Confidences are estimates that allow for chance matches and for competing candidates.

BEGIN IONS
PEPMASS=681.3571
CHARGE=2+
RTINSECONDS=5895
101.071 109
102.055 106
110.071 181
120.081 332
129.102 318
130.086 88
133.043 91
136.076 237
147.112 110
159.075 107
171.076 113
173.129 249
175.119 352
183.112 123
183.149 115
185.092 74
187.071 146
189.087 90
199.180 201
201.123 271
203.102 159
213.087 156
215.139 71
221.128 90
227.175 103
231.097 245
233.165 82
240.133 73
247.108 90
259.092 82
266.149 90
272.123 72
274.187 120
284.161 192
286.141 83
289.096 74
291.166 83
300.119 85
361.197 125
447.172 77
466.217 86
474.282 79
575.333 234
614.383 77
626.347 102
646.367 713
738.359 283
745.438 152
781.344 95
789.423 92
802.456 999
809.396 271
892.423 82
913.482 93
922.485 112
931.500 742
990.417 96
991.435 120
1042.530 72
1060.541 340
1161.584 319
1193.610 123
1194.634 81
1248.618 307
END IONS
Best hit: ISTEEGVATLWR - 99%
Modifications: none | Elemental formula: C60H96N16O20 | Calculated monoisotopic mass: 1360.6987 Da | Mass error: +0.7 ppm | Matched intensity: 60% | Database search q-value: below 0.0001 | Protein: Mitochondrial 2-oxoglutarate/malate carrier protein (DPMN_124131, A0A9D4GS61) | Neutral mass: 1360.700 Da | Order not fixed by the main ion series: none
Identified fragments:
immonium E: 102.06
internal EG-CO: 159.08
internal ST-H2O: 171.08
a2: 173.13
y1: 175.12
b2-H2O: 183.11
internal EG: 187.07
internal ST: 189.09
b2: 201.12
internal TE-CO: 203.10
internal TE-H2O: 213.09
internal TL: 215.14
internal TE: 231.10
internal EE: 259.09
b3-H2O: 284.16
internal EGV: 286.14
y2: 361.20
internal STEE: 447.17
y3: 474.28
y4: 575.33
y5: 646.37
y6: 745.44
y7: 802.46
y8-H2O: 913.48
y8: 931.50
y9-H2O: 1042.53
y9: 1060.54
y10: 1161.58
y11: 1248.62

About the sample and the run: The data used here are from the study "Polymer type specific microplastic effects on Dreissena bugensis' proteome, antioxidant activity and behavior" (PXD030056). The sample was taken from Dreissena rostriformis bugensis. Experimental condition: material: digestive gland. enzyme=trypsin. The mass spectrometer was Q Exactive HF-X.